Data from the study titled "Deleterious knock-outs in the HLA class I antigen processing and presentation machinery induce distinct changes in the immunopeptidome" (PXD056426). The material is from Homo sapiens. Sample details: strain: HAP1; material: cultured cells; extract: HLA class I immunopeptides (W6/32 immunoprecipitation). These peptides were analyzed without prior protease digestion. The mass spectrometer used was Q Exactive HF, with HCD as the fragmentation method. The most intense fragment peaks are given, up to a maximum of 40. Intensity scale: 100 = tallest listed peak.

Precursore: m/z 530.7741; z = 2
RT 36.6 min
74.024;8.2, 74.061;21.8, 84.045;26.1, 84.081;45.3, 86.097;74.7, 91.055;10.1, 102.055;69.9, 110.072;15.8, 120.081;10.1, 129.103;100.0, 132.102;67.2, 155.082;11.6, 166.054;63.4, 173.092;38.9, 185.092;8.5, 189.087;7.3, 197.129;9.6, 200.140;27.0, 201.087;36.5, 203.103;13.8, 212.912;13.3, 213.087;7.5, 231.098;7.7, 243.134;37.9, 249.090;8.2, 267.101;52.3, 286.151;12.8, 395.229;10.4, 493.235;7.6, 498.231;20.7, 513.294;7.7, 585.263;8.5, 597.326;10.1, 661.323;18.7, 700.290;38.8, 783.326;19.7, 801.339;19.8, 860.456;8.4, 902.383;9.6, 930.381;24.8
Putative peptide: AEAKPPTVTM[+15.9949]
How sure: 90%
PTMs: oxidation on M10
Monoisotopic mass: 1059.5270 Da
Intensity explained: 42%
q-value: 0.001
Taxon: Homo sapiens
Measured neutral mass: 1059.534 Da
Order not shown by the fragments: A1-E2, A3-K4, P5-V8
Assigned peaks: {"y1": 166.054, "y2": 267.101, "y6": 661.323, "y8": 860.456, "b2": 201.087, "y2-CH4SO": 203.103, "y2-H2O": 249.090, "y6-CH4SO": 597.326, "a2": 173.092, "internal PPTV": 395.229, "T immonium": 74.061, "E-H2O immonium": 84.045, "K-NH3 immonium": 84.081, "E immonium": 102.055}